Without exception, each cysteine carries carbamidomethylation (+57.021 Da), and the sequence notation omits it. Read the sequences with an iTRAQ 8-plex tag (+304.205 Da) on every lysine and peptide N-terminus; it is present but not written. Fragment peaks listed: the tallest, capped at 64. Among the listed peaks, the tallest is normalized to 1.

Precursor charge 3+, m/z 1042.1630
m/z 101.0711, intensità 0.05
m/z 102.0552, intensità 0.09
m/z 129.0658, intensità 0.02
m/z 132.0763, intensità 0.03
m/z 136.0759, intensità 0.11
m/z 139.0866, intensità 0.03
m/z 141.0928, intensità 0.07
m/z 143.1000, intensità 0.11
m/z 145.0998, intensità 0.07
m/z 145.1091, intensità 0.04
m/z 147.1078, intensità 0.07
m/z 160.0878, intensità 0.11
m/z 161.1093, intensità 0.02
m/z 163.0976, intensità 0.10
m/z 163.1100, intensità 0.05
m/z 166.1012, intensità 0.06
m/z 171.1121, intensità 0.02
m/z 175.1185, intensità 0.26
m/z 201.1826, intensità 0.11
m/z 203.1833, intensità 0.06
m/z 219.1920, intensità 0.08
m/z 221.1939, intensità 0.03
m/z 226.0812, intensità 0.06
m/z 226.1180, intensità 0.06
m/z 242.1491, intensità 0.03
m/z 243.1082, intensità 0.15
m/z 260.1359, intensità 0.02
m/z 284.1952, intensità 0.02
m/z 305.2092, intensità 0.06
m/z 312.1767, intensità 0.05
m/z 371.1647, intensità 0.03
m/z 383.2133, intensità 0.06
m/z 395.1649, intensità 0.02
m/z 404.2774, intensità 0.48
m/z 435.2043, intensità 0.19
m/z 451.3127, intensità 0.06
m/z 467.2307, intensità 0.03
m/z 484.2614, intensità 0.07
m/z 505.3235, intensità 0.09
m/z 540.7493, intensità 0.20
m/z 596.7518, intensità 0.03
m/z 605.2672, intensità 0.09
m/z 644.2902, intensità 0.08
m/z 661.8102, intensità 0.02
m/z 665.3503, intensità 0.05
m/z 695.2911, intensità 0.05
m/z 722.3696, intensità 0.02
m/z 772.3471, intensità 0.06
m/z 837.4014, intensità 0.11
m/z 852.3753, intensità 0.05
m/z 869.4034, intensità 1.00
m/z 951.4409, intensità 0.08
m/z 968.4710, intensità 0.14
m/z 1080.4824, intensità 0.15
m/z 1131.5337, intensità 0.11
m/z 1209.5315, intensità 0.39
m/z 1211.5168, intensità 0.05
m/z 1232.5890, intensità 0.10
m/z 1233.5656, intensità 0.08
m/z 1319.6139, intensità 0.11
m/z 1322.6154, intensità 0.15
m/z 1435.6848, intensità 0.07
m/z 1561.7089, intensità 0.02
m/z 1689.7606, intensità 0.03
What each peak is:
869.4034 y7
404.2774 b1
1209.5315 b8
175.1185 y1
435.2043 y7(2+)
243.1082 internal NQ
1080.4824 b7
1322.6154 b9
968.4710 y8
837.4014 b5
1319.6139 y11
1131.5337 y9
136.0759 immonium Y
1232.5890 y10
102.0552 immonium E
505.3235 b2
644.2902 y5
951.4409 b6
1435.6848 b10
484.2614 y4
772.3471 y6
383.2133 y3
305.2092 cleaved tag
226.1180 internal PQ
312.1767 y2
695.2911 internal PQCTAH
665.3503 b3
101.0711 immonium Q
852.3753 y7-17
371.1647 internal GANQ
467.2307 y4-17
242.1491 internal LGA
1689.7606 y15
1561.7089 y13
722.3696 b4
129.0658 internal GA
171.1121 internal LG
284.1952 internal ILG
Putative peptide: VTCGDNEEILGANQSTYVPQCTAHR
Assignment confidence: 99%
Mods: only the fixed ones | Elemental formula: C122[13C]7H206N39[15N]O46S2 | Intensity explained: 74% | Cleavages seen: 22 of 24 | Observed mass: 3123.467 Da | Residues whose order the peaks leave open: G11-A12, N13-Q14

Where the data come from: This one is from Microcystis aeruginosa. Cells ground in liquid nitrogen, TCA/acetone precipitation, SDT lysis, FASP trypsin digestion, 8-plex iTRAQ labelling, pooled, SCX fractionation into 15 fractions, C18 nanoLC-MS/MS (60 min) on Q Exactive, positive mode, top-10 HCD. Conditions of this sample: strain: FACHB-905; material: cells; medium: BG-11 with varied phosphorus; time: 7 days; mixed conditions: phosphorus 5.4 mg/L (2 replicates), 0.054 mg/L (3 replicates), 0 mg/L (3 replicates); fraction: SCX fraction 9. Proteins were cut into peptides with trypsin. These are HCD spectra acquired on Q Exactive HF.